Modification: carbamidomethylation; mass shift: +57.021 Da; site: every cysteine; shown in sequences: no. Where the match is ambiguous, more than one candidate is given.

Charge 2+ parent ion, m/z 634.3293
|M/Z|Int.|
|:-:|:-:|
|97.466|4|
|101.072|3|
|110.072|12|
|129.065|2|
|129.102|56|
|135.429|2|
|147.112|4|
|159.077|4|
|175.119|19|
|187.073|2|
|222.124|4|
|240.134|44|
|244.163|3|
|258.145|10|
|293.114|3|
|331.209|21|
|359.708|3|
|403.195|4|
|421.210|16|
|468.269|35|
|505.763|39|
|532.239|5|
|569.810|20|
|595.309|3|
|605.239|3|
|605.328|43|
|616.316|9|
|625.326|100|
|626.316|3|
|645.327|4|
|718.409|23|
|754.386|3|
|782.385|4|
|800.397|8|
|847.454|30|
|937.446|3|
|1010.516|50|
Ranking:
* EKYELHHGVR: very high, 99%
Modified residues: none | Calculated monoisotopic mass: 1266.6469 Da | Precursor mass error: -2.3 ppm | Matched intensity: 82% | Observed mass: 1266.644 Da | Order not shown by the fragments: G8-V9
Peak labels:
parent-H2O 2+ 625.326
y8 1010.516
b2-H2O 240.134
y5 605.328
y8 2+ 505.763
y4 468.269
y7 847.454
y6 718.409
y3 331.209
y9 2+ 569.810
y1 175.119
b3 421.210
immonium H 110.072
b2 258.145
b6 800.397
b4-H2O 532.239
b3-H2O 403.195
b6-H2O 782.385
b5-H2O 645.327
b7 937.446
int YE 293.114
y6 2+ 359.708

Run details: Organism: Methylocystis hydrogenophila. The study tests whether the type IIa methanotroph Methylocystis sp. strain SC2 can use hydrogen together with methane to raise biomass and protein yield. Cultures were grown at different CH4/O2 ratios with or without added H2, and their proteomes were compared by label-free proteomics. The sample: strain: SC2; material: cells. Digestion was done with trypsin. Instrument for these spectra: Q Exactive.